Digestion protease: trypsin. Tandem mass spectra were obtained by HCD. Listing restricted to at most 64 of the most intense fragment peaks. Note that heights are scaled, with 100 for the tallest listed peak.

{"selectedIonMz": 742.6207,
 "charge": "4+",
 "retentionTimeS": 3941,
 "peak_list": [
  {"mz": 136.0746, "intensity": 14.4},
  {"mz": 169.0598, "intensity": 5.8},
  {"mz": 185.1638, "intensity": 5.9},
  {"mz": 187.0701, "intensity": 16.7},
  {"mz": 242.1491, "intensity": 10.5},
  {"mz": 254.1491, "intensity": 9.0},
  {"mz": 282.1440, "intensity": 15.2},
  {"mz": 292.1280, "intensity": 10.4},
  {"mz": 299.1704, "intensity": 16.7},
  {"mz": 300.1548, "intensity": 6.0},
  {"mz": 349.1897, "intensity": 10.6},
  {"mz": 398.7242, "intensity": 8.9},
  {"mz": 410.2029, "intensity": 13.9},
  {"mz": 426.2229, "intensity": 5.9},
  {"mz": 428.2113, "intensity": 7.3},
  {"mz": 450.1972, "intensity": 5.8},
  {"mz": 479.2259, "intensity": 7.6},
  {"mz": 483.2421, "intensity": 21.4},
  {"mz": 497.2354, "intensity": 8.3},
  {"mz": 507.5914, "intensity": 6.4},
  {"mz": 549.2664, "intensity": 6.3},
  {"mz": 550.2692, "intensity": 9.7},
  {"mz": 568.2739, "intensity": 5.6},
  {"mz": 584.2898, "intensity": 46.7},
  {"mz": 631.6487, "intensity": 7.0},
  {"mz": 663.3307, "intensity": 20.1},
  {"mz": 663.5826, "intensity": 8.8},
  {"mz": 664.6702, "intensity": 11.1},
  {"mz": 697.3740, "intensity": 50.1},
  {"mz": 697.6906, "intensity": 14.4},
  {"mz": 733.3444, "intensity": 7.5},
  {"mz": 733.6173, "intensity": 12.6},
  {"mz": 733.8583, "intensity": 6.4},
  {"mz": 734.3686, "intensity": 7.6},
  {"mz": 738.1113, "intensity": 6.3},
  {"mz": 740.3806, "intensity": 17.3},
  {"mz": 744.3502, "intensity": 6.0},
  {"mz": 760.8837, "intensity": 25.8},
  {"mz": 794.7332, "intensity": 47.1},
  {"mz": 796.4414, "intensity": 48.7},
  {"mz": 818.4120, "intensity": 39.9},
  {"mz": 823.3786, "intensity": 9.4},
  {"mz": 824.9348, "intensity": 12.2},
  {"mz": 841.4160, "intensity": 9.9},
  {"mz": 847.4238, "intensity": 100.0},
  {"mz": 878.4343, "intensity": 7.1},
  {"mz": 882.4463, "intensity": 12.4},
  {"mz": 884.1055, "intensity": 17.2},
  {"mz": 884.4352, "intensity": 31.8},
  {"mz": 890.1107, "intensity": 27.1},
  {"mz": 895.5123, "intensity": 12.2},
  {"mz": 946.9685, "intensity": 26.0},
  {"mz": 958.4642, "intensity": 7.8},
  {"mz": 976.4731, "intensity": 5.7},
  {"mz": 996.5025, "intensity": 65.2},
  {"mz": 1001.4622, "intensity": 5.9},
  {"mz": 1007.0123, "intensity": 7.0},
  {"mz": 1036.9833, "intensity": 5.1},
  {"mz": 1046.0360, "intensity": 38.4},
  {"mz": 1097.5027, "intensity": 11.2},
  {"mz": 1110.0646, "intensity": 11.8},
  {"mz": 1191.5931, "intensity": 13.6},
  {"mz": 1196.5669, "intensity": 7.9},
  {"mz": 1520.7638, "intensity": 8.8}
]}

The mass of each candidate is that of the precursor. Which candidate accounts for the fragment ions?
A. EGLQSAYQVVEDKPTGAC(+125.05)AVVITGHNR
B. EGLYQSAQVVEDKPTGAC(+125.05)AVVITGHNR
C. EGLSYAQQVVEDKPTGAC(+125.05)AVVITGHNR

A, namely EGLQSAYQVVEDKPTGAC(+125.05)AVVITGHNR. Matched b and y ion counts: 32 for A, 28 for B and 28 for C.

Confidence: 99%
Peak assignments:
426.2229,y3
483.2421,y4
584.2898,y5
697.3740,y6
349.1897,y6(2+)
796.4414,y7
398.7242,y7(2+)
895.5123,y8
1520.7638,y14
760.8837,y14(2+)
507.5914,y14(3+)
824.9348,y15(2+)
882.4463,y16(2+)
946.9685,y17(2+)
631.6487,y17(3+)
996.5025,y18(2+)
664.6702,y18(3+)
1046.0360,y19(2+)
697.6906,y19(3+)
1110.0646,y20(2+)
740.3806,y20(3+)
1191.5931,y21(2+)
794.7332,y21(3+)
818.4120,y22(3+)
847.4238,y23(3+)
890.1107,y24(3+)
187.0701,b2
300.1548,b3
428.2113,b4
976.4731,b9
1001.4622,b18(2+)
1036.9833,b19(2+)
169.0598,b2-H2O
282.1440,b3-H2O
410.2029,b4-H2O
497.2354,b5-H2O
568.2739,b6-H2O
958.4642,b9-H2O
878.4343,b17-H2O(2+)
738.1113,precursor-H2O(4+)
242.1491,internal LQ
292.1280,internal YQ
299.1704,internal GLQ
450.1972,internal QSAY
136.0746,Y immonium